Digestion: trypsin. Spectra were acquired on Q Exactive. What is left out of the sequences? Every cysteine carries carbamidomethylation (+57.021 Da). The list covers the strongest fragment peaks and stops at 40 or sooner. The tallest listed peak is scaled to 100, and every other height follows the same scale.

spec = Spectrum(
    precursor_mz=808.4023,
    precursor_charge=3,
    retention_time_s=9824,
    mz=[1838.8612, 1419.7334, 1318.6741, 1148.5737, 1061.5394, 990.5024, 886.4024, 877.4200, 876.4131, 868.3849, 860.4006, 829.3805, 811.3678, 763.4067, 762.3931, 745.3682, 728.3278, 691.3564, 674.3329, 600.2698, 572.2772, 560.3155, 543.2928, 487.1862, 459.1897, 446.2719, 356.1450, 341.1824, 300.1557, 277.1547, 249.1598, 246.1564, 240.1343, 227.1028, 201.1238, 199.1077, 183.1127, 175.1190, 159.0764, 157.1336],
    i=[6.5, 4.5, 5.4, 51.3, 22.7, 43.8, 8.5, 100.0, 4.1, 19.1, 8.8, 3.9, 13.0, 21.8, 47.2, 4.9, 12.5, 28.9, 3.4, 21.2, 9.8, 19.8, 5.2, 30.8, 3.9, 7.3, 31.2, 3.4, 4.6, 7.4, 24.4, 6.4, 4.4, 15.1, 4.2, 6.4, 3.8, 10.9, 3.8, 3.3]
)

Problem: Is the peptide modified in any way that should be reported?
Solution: None to report.

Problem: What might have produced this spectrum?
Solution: IYPEEMIQTGISAIDAMNSIAR
Match probability: 99%
Runners-up: nothing close

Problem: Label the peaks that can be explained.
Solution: 159.0764 [int. TG], 175.1190 [y1], 183.1127 [int. IS-H2O], 199.1077 [int. PE-CO], 201.1238 [int. IS], 227.1028 [int. PE], 246.1564 [y2], 249.1598 [a2], 277.1547 [b2], 300.1557 [int. AID], 356.1450 [int. PEE], 446.2719 [y4], 487.1862 [int. PEEM], 543.2928 [y5-NH3], 560.3155 [y5], 600.2698 [int. PEEMI], 674.3329 [y6-NH3], 691.3564 [y6], 728.3278 [int. PEEMIQ], 745.3682 [y7-NH3], 762.3931 [y7], 860.4006 [y8-NH3], 876.4131 [b7], 877.4200 [y8], 990.5024 [y9], 1061.5394 [y10], 1148.5737 [y11], 1318.6741 [y13], 1419.7334 [y14]

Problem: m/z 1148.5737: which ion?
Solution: m/z 1148.5737 is y11: the last 11 residues (SAIDAMNSIAR), charge 1+.

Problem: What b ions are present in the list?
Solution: b2 and b7.